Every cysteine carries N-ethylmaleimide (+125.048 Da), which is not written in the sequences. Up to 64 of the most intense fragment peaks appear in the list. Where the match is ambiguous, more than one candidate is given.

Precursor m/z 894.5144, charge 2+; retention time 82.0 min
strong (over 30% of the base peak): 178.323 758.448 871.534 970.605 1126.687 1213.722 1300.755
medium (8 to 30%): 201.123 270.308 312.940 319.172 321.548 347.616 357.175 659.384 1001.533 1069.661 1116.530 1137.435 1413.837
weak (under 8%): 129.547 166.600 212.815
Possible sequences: {"VTSSLSSGVVLVQLVGSR": "99%"}
Mods: none; Molecular formula: C77H138N22O26; Theoretical neutral mass: 1787.0153 Da; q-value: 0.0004
Ions assigned: 1300.755 -> y13 | 970.605 -> y9 | 1126.687 -> y11 | 1213.722 -> y12 | 871.534 -> y8 | 758.448 -> y7 | 319.172 -> y3 | 1413.837 -> y14 | 659.384 -> y6 | 1069.661 -> y10 | 201.123 -> b2 | 357.175 -> b4-H2O

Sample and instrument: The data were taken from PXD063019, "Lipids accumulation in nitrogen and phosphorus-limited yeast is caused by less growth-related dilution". Species listed for the study: Yarrowia lipolytica and Rhodotorula toruloides. The protease here was trypsin. The data were collected using HCD fragmentation.